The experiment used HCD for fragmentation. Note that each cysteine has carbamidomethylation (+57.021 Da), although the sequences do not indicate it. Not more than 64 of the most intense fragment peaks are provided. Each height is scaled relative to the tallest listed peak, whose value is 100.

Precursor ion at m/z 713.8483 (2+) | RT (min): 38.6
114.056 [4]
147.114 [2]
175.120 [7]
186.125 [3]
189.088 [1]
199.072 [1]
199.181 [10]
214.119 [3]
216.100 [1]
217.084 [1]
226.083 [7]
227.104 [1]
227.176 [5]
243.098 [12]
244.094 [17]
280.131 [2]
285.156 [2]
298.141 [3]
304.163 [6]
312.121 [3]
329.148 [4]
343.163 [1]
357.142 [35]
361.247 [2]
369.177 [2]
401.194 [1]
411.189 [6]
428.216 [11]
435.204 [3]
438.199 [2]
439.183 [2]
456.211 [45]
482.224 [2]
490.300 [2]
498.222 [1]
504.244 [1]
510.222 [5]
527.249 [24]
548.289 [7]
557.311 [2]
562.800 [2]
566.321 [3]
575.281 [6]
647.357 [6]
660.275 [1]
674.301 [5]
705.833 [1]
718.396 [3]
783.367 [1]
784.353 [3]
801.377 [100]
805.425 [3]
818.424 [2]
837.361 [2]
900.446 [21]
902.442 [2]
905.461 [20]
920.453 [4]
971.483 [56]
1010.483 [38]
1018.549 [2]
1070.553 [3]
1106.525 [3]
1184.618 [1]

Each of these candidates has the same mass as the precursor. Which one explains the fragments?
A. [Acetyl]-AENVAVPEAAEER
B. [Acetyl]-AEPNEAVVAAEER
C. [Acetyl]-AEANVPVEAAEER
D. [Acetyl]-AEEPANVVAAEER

Candidate A.

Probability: 0.99
Fragment annotation: b1 (114.056); y1 (175.120); int. NV-CO (186.125); int. NV (214.119); int. EN-CO (216.100); int. EN-H2O (226.083); int. PE (227.104); b2 (243.098); int. EN (244.094); int. PEA-H2O (280.131); int. NVA (285.156); int. PEA (298.141); y2 (304.163); a3 (329.148); int. ENV (343.163); b3 (357.142); int. PEAA (369.177); y7++ (401.194); a4 (428.216); b4-H2O (438.199); b4-NH3 (439.183); b4 (456.211); int. PEAAE (498.222); y4 (504.244); b5-NH3 (510.222); b5 (527.249); y5 (575.281); y7-H2O (783.367); y7-NH3 (784.353); y7 (801.377); y8 (900.446); y9 (971.483); y10 (1070.553)
Probably co-isolated: SEQDQAENEGEDSAVLMER/3 at m/z 712.98, with b2 (217.084); y3 (435.204); y4 (548.289); y5 (647.357); y6 (718.396); y7 (805.425); y8 (920.453); y10 (1106.525)